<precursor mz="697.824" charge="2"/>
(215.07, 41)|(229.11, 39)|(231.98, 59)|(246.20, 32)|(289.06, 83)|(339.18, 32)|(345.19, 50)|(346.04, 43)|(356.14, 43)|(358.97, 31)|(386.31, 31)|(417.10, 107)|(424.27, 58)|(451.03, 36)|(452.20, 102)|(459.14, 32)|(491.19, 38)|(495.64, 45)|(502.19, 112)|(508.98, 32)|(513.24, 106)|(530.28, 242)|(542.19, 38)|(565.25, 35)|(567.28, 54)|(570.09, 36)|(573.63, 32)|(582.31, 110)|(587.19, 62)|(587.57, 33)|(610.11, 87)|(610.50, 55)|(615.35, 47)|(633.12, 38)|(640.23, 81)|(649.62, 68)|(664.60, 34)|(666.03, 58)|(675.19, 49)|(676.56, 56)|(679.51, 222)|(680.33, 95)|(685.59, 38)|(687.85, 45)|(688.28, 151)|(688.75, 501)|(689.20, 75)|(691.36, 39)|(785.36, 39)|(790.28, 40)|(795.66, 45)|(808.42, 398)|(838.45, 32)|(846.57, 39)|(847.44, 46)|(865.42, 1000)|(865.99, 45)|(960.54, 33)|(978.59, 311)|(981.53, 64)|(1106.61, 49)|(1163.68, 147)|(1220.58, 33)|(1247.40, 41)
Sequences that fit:
- AC(cam)GQIGPTGTYNR | 0.99
Formula: C57H91N19O20S
Backbone bonds with an ion: 8 of 12
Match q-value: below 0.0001
From protein: IPT/TIG domain-containing protein (AB1Y20_017818, A0AB34JN64)
Residues: 4189-4201
Neutral mass: 1393.633 Da
Order not fixed by the main ion series: A1-C2, G3-Q4, G9-T10, Y11-N12
Identified fragments: 231.98 (b2); 289.06 (b3 or y2); 356.14 (y6++); 417.10 (b4); 452.20 (y3); 502.19 (a5); 513.24 (b5-NH3); 530.28 (b5); 570.09 (b6-NH3); 582.31 (y11++); 587.19 (b6); 610.11 (y5); 688.75 (precursor-H2O++); 785.36 (b8); 790.28 (y7-H2O); 808.42 (y7); 847.44 (y8-H2O); 865.42 (y8); 960.54 (y9-H2O); 978.59 (y9); 1163.68 (y11); 1220.58 (b12)

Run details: The material is from Prymnesium parvum. Conditions of this sample: strain: 12B1; material: lyophilized cell pellet; extract: tryptic peptides (urea/SDS lysate). The sample was digested using trypsin. For these measurements the instrument was Orbitrap Fusion and fragmentation was done by CID. Expect fragment mass errors of up to 0.5 m/z.